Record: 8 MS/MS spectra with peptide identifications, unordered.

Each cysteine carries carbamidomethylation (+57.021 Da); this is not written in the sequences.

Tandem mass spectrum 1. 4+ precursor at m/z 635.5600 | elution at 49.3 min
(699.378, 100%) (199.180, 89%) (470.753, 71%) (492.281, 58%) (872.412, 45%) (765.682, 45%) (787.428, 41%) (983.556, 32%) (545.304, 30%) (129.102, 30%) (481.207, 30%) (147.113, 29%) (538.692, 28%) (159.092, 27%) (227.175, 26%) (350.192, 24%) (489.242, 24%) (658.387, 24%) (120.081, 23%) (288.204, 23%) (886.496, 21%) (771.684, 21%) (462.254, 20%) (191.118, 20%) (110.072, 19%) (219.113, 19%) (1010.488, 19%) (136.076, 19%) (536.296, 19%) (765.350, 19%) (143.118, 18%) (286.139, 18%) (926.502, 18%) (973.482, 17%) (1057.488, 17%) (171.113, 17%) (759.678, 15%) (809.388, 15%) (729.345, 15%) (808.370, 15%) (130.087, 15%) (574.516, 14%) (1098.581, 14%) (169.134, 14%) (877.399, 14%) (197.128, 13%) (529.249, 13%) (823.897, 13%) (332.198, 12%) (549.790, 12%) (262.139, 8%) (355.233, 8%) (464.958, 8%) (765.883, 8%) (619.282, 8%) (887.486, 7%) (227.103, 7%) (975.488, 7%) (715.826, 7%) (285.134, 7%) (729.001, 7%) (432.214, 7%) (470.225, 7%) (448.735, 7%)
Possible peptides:
1. LIQFHFHWGSLDGQGSEHTVDK with an M+1 precursor, 0.90
Calculated monoisotopic mass: 2537.2088 Da; Neutral mass: 2538.211 Da (M+1 peak)
Ion assignments: imm. H at 110.072, imm. F at 120.081, y1-H2O+ at 129.102, y1-NH3+ at 130.087, y1+ at 147.113, imm. W at 159.092, a2+ at 199.180, b2+ at 227.175, y2+ at 262.139, int. LDG at 286.139, b3+ at 355.233, y4+ at 462.254, y10++ at 529.249, y15++ at 808.370, y8+ at 872.412, y10+ at 1057.488
Probably mixed in: AFLASPEYVNLPINGNGK/3 at m/z 635.34, with b2+ at 219.113, b3+ at 332.198, y5+ at 489.242, y7+ at 699.378, y9+ at 926.502

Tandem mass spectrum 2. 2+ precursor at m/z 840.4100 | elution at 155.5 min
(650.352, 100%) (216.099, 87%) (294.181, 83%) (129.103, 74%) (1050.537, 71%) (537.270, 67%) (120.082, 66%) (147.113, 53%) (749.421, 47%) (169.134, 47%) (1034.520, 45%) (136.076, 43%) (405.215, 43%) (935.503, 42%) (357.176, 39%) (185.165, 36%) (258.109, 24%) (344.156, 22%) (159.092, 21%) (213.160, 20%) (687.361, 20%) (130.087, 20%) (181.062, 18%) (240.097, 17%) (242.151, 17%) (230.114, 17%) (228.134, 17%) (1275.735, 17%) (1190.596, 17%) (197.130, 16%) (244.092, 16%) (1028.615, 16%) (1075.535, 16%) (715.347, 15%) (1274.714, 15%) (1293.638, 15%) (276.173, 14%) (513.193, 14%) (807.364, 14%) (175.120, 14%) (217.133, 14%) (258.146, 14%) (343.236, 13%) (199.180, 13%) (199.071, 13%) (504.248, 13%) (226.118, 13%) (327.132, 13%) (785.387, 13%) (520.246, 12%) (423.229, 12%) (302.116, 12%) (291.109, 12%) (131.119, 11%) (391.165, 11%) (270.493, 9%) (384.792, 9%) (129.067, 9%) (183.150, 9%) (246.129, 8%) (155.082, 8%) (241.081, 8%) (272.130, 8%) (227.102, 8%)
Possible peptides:
1. SQQER[Deamidated]DWVLNEFK, 0.98
Calculated monoisotopic mass: 1678.7951 Da; Neutral mass: 1678.805 Da
Ion assignments: imm. F at 120.082, y1-H2O+ at 129.103, y1-NH3+ at 130.087, y1+ at 147.113, imm. W at 159.092, int. VL-CO at 185.165, b2-NH3+ at 199.071, int. VL at 213.160, b2+ at 216.099, int. LN at 228.134, int. QE-CO at 230.114, int. QE-H2O at 240.097, int. NE at 244.092, int. QE at 258.109, y2-H2O+ at 276.173, y2+ at 294.181, int. DW at 302.116, b3-NH3+ at 327.132, b3+ at 344.156, int. LNE at 357.176, int. NEF at 391.165, y3-H2O+ at 405.215, y3+ at 423.229, int. LNEF at 504.248, y4-NH3+ at 520.246, y4+ at 537.270, y5+ at 650.352, y6+ at 749.421, y7+ at 935.503, y8+ at 1050.537, y9-NH3+ at 1190.596

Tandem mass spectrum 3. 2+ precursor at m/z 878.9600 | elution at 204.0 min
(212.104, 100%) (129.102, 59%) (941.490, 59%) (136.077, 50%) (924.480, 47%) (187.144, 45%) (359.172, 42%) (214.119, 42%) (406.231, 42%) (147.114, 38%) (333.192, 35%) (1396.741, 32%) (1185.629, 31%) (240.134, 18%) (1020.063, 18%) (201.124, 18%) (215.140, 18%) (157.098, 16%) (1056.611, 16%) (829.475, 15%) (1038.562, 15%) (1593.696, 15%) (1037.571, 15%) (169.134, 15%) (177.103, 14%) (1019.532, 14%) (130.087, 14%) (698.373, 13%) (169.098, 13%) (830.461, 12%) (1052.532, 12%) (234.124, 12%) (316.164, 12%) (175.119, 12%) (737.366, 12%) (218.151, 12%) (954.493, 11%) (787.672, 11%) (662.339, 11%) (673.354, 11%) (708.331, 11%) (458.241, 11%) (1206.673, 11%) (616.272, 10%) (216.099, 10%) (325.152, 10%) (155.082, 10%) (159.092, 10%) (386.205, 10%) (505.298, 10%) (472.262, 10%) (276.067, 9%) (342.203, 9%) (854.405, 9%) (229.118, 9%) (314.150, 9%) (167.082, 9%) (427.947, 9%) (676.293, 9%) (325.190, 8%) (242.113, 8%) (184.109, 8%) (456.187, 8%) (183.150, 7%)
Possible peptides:
1. VGGFPNFLSNAFVSTAK with an M+1 precursor, 0.90
Calculated monoisotopic mass: 1754.8992 Da; Neutral mass: 1755.905 Da (M+1 peak)
Ion assignments: a2+ at 129.102, y1-NH3+ at 130.087, y1+ at 147.114, b2+ at 157.098, y2-NH3+ at 201.124, b3+ at 214.119, y2+ at 218.151, int. FPN at 359.172, int. LSNA at 386.205, y4+ at 406.231, b5+ at 458.241, y5+ at 505.298, y13++ at 698.373, y9+ at 924.480, y10+ at 1037.571

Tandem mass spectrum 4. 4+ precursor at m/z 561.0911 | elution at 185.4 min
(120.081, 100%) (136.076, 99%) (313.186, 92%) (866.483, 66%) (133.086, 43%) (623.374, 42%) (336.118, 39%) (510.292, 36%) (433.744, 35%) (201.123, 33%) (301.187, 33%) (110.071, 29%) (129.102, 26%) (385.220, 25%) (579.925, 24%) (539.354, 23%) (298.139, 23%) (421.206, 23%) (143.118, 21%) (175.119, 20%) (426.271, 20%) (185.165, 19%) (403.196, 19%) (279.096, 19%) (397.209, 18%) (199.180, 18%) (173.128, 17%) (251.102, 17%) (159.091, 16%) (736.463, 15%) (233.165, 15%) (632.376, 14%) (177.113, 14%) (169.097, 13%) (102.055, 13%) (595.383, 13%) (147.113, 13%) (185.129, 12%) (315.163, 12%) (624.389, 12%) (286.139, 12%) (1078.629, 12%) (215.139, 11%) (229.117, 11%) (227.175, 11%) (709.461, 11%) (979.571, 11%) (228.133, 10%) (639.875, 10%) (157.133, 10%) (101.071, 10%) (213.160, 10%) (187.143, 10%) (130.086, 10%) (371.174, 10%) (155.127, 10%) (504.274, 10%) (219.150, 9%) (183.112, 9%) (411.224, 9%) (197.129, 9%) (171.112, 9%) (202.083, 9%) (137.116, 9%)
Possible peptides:
1. IPAEVLILNSIVLPHKELSR, 0.99
Calculated monoisotopic mass: 2240.3256 Da; Neutral mass: 2240.335 Da
Ion assignments: imm. E at 102.055, imm. H at 110.071, y1+ at 175.119, int. PAE at 298.139, int. LNS at 315.163, y6++ at 385.220, int. PAEV at 397.209, b4+ at 411.224, y7++ at 433.744, y4+ at 504.274, b5+ at 510.292, a6+ at 595.383, b6+ at 623.374, y5+ at 632.376, y11++ at 639.875, b7+ at 736.463, y7+ at 866.483, y8+ at 979.571, y9+ at 1078.629

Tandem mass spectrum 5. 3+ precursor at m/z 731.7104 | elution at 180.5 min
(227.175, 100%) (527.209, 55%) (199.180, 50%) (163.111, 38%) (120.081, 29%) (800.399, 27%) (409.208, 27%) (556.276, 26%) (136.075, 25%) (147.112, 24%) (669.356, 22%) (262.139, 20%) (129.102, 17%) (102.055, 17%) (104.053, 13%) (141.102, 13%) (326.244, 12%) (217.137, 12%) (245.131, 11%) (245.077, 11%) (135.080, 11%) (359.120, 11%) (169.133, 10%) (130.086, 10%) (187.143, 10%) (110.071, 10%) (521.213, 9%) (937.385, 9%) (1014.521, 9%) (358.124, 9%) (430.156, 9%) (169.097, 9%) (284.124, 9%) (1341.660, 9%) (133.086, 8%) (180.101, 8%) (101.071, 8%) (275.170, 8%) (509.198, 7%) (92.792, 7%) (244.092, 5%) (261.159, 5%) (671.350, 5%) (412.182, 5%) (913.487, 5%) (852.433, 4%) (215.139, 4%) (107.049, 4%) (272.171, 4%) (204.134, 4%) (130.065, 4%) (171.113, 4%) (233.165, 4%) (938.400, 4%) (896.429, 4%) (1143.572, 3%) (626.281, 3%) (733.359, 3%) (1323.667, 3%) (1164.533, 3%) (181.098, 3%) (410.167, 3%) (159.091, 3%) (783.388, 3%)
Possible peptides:
1. LLVPAN[Deamidated]GADPTETLMLFFDK, 0.99
Calculated monoisotopic mass: 2192.1075 Da; Neutral mass: 2192.109 Da
Ion assignments: imm. E at 102.055, imm. M at 104.053, imm. F at 120.081, y1-H2O+ at 129.102, y1-NH3+ at 130.086, int. PA-CO at 141.102, y1+ at 147.112, int. PA at 169.097, int. TL-CO at 187.143, a2+ at 199.180, int. TL at 215.139, int. LM-CO at 217.137, b2+ at 227.175, int. LF-CO at 233.165, int. AN[Deamidated]G at 244.092, int. LM at 245.131, int. LF at 261.159, y2+ at 262.139, int. PAN[Deamidated] at 284.124, b3+ at 326.244, int. N[Deamidated]GAD at 359.120, y3+ at 409.208, int. PAN[Deamidated]GA at 412.182, int. PAN[Deamidated]GAD at 527.209, y4+ at 556.276, y5+ at 669.356, y6+ at 800.399, b9+ at 852.433, y7+ at 913.487, y8+ at 1014.521, y9+ at 1143.572, y11-H2O+ at 1323.667, y11+ at 1341.660

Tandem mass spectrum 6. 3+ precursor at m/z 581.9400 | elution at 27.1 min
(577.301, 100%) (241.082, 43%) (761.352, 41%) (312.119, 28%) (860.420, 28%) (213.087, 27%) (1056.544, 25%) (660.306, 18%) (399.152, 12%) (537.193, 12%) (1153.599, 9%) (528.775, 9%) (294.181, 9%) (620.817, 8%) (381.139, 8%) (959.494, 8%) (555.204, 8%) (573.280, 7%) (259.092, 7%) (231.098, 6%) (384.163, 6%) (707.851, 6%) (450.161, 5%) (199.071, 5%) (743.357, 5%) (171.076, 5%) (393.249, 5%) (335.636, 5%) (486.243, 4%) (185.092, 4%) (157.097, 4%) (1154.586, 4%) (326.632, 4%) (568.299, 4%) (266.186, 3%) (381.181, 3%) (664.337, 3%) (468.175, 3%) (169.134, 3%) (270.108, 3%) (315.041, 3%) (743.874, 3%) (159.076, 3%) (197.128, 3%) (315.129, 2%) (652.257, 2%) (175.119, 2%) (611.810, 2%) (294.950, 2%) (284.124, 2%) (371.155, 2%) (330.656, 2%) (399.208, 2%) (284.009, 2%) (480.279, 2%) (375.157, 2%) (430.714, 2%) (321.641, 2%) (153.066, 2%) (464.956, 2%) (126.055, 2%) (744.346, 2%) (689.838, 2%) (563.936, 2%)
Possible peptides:
1. [Acetyl]-SEASSSPPVVTSSSHSR, 0.99
Calculated monoisotopic mass: 1742.8071 Da; Neutral mass: 1742.798 Da
Ion assignments: int. SP-CO at 157.097, int. AS at 159.076, int. PV-CO at 169.134, y1+ at 175.119, int. SP at 185.092, int. PV at 197.128, a2+ at 231.098, b2-H2O+ at 241.082, b2+ at 259.092, int. PPV at 294.181, b3-H2O+ at 312.119, y6++ at 330.656, y7++ at 381.181, int. PPVV at 393.249, b4-H2O+ at 399.152, y3+ at 399.208, y8++ at 430.714, y4+ at 486.243, y10++ at 528.775, y11-H2O++ at 568.299, y5+ at 573.280, y11++ at 577.301, y12-H2O++ at 611.810, y12++ at 620.817, y6+ at 660.306, y13++ at 664.337, y14++ at 707.851, y7+ at 761.352, y8+ at 860.420, y9+ at 959.494, y10+ at 1056.544, y11+ at 1153.599

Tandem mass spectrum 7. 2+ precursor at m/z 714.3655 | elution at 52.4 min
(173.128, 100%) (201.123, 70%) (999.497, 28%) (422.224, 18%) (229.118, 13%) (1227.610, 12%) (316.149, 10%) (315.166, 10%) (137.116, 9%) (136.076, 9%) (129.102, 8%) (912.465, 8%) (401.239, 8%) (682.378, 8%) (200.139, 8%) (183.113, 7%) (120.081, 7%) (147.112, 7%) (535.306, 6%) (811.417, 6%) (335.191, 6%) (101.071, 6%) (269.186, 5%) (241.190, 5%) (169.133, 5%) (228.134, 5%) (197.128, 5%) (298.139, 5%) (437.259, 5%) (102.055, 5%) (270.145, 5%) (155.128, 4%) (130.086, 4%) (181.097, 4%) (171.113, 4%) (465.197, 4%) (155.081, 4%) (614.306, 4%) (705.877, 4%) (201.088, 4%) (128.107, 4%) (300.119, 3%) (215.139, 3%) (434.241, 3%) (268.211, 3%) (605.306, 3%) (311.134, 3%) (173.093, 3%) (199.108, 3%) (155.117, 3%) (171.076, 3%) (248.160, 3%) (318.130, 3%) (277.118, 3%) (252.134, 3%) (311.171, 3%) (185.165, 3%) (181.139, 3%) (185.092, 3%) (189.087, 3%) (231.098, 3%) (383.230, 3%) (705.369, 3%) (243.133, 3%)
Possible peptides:
1. SLN[Deamidated]LSTEFISSTK, 0.99
Calculated monoisotopic mass: 1426.7191 Da; Neutral mass: 1426.716 Da
Ion assignments: imm. E at 102.055, imm. F at 120.081, y1-H2O+ at 129.102, y1-NH3+ at 130.086, y1+ at 147.112, int. ST-H2O at 171.076, a2+ at 173.128, b2-H2O+ at 183.113, int. ST at 189.087, b2+ at 201.123, int. LN[Deamidated] at 229.118, int. TE at 231.098, y2+ at 248.160, int. EF at 277.118, b3-H2O+ at 298.139, int. STE-H2O at 300.119, b3+ at 316.149, int. STE at 318.130, y3+ at 335.191, y4+ at 422.224, int. STEF at 465.197, y5+ at 535.306, y11-H2O++ at 605.306, y11++ at 614.306, y6+ at 682.378, y7+ at 811.417, y8+ at 912.465, y9+ at 999.497, y11+ at 1227.610

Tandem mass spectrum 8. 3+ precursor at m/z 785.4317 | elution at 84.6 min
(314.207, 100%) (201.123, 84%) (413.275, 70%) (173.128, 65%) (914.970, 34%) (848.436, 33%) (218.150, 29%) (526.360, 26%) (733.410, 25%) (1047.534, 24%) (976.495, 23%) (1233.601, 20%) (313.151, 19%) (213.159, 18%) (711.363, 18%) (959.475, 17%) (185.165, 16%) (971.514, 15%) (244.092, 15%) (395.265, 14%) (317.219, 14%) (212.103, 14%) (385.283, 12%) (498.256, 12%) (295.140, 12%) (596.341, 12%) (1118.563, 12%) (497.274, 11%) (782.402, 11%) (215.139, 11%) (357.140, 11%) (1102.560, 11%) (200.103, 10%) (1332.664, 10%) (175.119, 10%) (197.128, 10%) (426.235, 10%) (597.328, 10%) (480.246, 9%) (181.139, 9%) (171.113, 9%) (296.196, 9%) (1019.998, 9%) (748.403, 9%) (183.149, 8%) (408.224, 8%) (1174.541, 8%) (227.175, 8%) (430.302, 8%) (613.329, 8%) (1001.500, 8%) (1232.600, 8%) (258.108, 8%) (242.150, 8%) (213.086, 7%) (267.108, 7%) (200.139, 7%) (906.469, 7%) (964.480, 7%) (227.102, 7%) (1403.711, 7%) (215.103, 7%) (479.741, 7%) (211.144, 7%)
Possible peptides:
1. SLLVIPNTLAVN[Deamidated]AAQDSTDLVAK, 0.98
Calculated monoisotopic mass: 2353.2741 Da; Neutral mass: 2353.273 Da
Ion assignments: int. AV at 171.113, a2+ at 173.128, int. IP-CO at 183.149, int. LV-CO at 185.165, int. TL-H2O at 197.128, int. AQ at 200.103, y2-H2O+ at 200.139, b2+ at 201.123, int. IP at 211.144, int. PN at 212.103, int. LV at 213.159, int. VN[Deamidated] at 215.103, int. TL at 215.139, y2+ at 218.150, int. LL at 227.175, int. QD at 244.092, int. N[Deamidated]AA at 258.108, int. PNT-H2O at 295.140, b3-H2O+ at 296.196, int. PNT at 313.151, b3+ at 314.207, y3+ at 317.219, a4+ at 385.283, b4-H2O+ at 395.265, b4+ at 413.275, int. IPNT at 426.235, y4+ at 430.302, y9-H2O++ at 479.741, int. PNTLA at 497.274, b5+ at 526.360, int. PNTLAV at 596.341, y7+ at 733.410, y8+ at 848.436, y18++ at 914.970, y9-NH3+ at 959.475, y19++ at 971.514, y9+ at 976.495, y10+ at 1047.534, y11+ at 1118.563, y12+ at 1233.601, y13+ at 1332.664, y14+ at 1403.711

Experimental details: Species sampled: Homo sapiens. Proteolytic enzyme: trypsin. Fragmented using HCD.